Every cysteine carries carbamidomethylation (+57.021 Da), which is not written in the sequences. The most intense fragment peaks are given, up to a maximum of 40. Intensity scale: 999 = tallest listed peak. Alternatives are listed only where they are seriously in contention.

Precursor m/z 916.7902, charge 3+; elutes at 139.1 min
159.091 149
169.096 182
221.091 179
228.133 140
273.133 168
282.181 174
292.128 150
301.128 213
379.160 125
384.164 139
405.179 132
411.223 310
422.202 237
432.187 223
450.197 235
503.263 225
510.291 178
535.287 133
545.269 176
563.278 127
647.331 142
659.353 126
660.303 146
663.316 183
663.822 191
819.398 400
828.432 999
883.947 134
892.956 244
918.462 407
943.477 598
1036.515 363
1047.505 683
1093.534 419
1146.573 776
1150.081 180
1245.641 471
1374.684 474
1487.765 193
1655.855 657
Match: TGYGALNWTEPALEVVEVCRPCVK, probability 99%
PTMs: only the fixed ones
Elemental formula: C121H190N32O37S2
Backbone bonds with an ion: 14 of 23
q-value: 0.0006
Residues whose order the peaks leave open: T1-G4, P11-A12, L13-E14, C19-R20, P21-K24
Ions assigned: 503.263 y4 | 819.398 y6 | 918.462 y7 | 1047.505 y8 | 1146.573 y9 | 1245.641 y10 | 1487.765 y12 | 1655.855 y14 | 828.432 y14++ | 892.956 y15++ | 943.477 y16++ | 1036.515 y17++ | 1093.534 y18++ | 1150.081 y19++ | 379.160 b4 | 450.197 b5 | 563.278 b6 | 883.947 y15-H2O++ | 432.187 b5-H2O | 545.269 b6-H2O | 660.303 b7-NH3 | 422.202 a5 | 535.287 a6 | 169.096 PA internal | 221.091 GY internal | 228.133 LN internal | 273.133 NW-CO internal | 282.181 PAL internal | 292.128 YGA internal | 301.128 NW internal | 411.223 EPAL internal | 510.291 PALEV internal | 159.091 Imm-W

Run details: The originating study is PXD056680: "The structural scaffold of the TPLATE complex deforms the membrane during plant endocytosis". The specimen is from Arabidopsis thaliana. Cleavage enzyme: trypsin.